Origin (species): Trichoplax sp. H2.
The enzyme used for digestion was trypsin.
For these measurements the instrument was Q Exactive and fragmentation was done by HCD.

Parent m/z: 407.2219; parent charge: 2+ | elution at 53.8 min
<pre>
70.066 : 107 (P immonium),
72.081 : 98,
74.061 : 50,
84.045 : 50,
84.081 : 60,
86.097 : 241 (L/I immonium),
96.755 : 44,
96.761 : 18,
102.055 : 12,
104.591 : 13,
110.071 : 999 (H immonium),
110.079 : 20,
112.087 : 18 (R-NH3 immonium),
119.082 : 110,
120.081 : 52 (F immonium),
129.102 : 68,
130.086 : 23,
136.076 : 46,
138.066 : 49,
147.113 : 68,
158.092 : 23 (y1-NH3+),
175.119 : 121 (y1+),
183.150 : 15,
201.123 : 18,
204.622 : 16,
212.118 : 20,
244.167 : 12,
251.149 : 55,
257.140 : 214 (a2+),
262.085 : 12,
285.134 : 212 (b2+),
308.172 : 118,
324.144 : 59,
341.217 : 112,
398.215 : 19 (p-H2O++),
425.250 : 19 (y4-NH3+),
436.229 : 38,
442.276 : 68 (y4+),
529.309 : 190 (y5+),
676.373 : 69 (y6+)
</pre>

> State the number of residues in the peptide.
7 residues long.

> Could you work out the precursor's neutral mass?
Multiplying (m/z − 1.00728) by 2 gives a neutral mass of 812.429 Da.

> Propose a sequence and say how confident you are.
HFSPGLR
Reliability: 0.98

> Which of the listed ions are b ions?
b2.

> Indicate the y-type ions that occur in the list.
y1, y4, y5 and y6.